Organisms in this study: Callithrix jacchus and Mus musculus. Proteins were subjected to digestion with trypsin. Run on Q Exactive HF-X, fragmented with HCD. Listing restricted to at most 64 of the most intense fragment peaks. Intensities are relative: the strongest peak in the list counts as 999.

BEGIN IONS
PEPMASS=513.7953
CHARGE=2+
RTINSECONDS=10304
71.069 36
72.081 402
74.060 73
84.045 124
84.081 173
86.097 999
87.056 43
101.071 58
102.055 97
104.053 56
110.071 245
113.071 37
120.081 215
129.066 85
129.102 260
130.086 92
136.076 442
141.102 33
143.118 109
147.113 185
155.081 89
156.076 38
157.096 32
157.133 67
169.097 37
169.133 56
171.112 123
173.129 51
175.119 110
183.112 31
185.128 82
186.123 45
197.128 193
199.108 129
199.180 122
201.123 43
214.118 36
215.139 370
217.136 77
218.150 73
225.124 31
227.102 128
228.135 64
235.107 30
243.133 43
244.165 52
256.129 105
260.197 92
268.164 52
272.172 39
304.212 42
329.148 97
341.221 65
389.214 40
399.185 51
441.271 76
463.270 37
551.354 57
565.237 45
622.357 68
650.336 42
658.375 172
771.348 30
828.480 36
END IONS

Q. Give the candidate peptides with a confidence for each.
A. TPGLPVSDLK 99%

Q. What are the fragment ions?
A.
147.113: y1
260.197: y2
658.375: y6
828.480: y8
463.270: y9++
199.108: b2
256.129: b3
129.102: y1-H2O
130.086: y1-NH3
74.060: a1
171.112: a2
228.135: a3
268.164: internal PGL
399.185: internal PVSD
72.081: V immonium
84.081: K-NH3 immonium
86.097: L/I immonium

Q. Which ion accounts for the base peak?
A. m/z 86.097 = L/I immonium; the immonium ion of leucine or isoleucine.

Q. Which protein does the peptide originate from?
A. Myosin phosphatase Rho interacting protein (MPRIP, A0A5F4VTR4, Callithrix jacchus), residues 644 to 653.

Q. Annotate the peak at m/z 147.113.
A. For m/z 147.113, the assignment is y1: the last residue (K), charge 1+.